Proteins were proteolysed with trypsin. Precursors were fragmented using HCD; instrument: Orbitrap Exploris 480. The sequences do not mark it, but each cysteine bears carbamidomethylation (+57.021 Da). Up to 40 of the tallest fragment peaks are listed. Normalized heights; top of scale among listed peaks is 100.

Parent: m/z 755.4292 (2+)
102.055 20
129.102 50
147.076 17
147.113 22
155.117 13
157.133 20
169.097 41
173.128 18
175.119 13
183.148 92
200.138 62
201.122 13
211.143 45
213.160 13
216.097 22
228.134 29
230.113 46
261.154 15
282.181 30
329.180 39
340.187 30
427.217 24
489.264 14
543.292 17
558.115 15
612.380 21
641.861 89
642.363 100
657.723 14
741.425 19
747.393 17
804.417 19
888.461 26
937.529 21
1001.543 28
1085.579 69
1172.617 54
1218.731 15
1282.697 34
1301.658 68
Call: NIPAIIM(ox)EPLLGGR [0.90]
Elemental formula: C67H116N18O19S
Theoretical neutral mass: 1508.8385 Da
Precursor mass error: +3.5 ppm
Matched intensity: 36%
Bonds covered: 6 of 13
Observed mass: 1508.844 Da
Residues the ladder does not order: N1-I2, P3-I5, P9-G13
Interpreted peaks: immonium E (102.06); y1 (175.12); a2 (200.14); b2 (228.13); internal-IPA (282.18); internal-EPL (340.19); y6 (612.38); y12++ (641.86); y12++ isotope (642.36); y7 (741.43); y8 (888.46); y9 (1001.54)